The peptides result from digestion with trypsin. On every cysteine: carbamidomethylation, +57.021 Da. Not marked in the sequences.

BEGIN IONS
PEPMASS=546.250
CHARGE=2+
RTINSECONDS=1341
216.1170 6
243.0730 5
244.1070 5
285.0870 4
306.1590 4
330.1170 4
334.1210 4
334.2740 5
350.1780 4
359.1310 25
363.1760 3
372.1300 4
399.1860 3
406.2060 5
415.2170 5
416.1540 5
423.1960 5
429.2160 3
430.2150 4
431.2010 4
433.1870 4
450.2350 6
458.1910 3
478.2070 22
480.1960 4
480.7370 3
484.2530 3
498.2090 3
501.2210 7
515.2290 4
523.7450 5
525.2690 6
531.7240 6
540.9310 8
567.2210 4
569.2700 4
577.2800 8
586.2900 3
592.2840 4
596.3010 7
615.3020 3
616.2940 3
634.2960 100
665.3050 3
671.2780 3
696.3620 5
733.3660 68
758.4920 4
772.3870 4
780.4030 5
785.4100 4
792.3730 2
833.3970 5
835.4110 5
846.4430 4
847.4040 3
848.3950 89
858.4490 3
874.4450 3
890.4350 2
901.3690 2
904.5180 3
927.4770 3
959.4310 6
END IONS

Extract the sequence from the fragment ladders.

The precursor at m/z 546.250 with charge 2+ has a neutral mass of 1090.485 Da.

With water plus a proton (19.018) as the starting point, the y ladder from the C-terminus reads:
y2 306.1590: +287.1412 = tentatively M + R, or T + W, order unknown
y3 363.1760: +57.0170 = G
y4 478.2070: +115.0310 = maybe D
y5 577.2800: +99.0730 = V
y6 634.2960: +57.0160 = G
y7 733.3660: +99.0700 = V
y8 848.3950: +115.0290 = D
Step from the final y ion to the whole peptide (MH+): 243.10 = tentatively D + Q, or E + N, or G + W, order unknown

b series (read from the N-terminus; start 1.007, a proton):
b2 244.1070: +243.0997 = tentatively D + Q, or E + N, or G + W, order unknown
b3 359.1310: +115.0240 = D
b? 515.2290: +156.0980 = tentatively R, or G + V, order unknown

That gives (243.0997 Da)DVGV(115.0310 Da)G(287.1412 Da); these steps do not settle the rest.

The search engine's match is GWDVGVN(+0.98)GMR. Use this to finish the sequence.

GW accounts for the 243.0997 gap (calc. 243.101).
N(+0.98) accounts for the 115.0310 gap (calc. 115.027).
MR accounts for the 287.1412 gap (calc. 287.142).
Total: 1090.487 Da calculated, 1090.485 Da from the precursor.

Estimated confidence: secure
Annotation: y6 (634.2960); y8 (848.3950); y7 (733.3660); b3 (359.1310); y4 (478.2070); y5 (577.2800); a2 (216.1170); b2 (244.1070); y2 (306.1590); b5 (515.2290); y3 (363.1760)